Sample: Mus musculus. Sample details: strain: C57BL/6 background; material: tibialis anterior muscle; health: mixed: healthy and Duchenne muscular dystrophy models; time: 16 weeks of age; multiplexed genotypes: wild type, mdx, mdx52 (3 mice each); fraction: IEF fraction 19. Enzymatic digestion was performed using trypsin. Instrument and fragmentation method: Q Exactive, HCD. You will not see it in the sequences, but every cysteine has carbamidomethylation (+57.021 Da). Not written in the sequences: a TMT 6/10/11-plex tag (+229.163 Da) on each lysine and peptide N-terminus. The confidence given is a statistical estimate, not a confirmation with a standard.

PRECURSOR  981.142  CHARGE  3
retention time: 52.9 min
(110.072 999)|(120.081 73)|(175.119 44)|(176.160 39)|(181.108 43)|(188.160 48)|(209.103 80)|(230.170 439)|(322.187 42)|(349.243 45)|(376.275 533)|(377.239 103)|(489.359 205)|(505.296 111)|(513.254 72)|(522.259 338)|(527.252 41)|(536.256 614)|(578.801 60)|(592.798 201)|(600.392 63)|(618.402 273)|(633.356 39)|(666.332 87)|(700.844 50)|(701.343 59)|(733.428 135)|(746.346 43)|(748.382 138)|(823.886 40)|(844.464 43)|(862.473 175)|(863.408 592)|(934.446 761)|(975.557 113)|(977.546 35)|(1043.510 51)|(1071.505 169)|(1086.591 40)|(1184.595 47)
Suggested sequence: FQQDDAHIFCAM(+15.99)EQIEDEIK - 0.99
Molecular formula: C122[13C]8H199N29[15N]2O42S2; Share of listed intensity explained: 89%; Bonds covered: 16 of 19
Assigned peaks:
mz,ion
110.072,H immonium
120.081,F immonium
181.108,int AH-CO
209.103,int AH
230.170,whole tag
322.187,int AHI
349.243,a(1)
376.275,y(1)
377.239,b(1)
489.359,y(2)
505.296,b(2)
527.252,b(7)-H2O++
536.256,b(7)++
592.798,b(8)++
600.392,y(3)-H2O
618.402,y(3)
633.356,b(3)
666.332,b(9)++
733.428,y(4)
746.346,b(10)++
748.382,b(4)
844.464,y(5)-H2O
862.473,y(5)
863.408,b(5)
934.446,b(6)
975.557,y(6)
1043.510,a(7)
1071.505,b(7)
1086.591,y(7)-NH3
1184.595,b(8)